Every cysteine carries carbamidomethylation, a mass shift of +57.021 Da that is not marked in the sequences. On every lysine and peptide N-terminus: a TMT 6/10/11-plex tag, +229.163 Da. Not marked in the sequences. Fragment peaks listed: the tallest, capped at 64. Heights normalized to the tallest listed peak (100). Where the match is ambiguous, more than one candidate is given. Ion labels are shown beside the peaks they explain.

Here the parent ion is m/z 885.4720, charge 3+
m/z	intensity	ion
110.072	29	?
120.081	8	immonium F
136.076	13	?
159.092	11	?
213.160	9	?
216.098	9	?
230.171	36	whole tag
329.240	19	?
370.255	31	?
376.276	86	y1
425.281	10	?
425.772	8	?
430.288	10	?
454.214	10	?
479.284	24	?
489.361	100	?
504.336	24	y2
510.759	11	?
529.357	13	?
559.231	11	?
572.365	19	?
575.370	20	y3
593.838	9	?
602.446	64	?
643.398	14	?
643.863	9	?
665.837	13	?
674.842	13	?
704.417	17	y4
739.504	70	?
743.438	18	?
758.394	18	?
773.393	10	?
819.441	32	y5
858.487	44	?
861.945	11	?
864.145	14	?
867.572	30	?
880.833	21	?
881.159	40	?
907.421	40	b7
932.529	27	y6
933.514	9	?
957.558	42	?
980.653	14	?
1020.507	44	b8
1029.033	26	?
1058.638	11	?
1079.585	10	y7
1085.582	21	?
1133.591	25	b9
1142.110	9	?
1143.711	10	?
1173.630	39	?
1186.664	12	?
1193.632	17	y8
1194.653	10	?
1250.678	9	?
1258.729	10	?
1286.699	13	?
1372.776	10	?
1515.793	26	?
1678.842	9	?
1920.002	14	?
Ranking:
1. SASSSEELINTLNFLDEAQK	99%
Mods: only the fixed ones | Error: +3.4 ppm | Share of listed intensity explained: 27% | Neutral mass: 2653.394 Da | Residues the ladder does not order: S1-E7, N10-L12

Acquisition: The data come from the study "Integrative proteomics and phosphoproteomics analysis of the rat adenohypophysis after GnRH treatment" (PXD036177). Sample origin: Rattus norvegicus. Recorded for this sample: material: adenohypophysis; multiplexed conditions: negative control and GnRH (gonadorelin) treated. Cleaved with trypsin. Instrument = Q Exactive HF; fragmentation = HCD.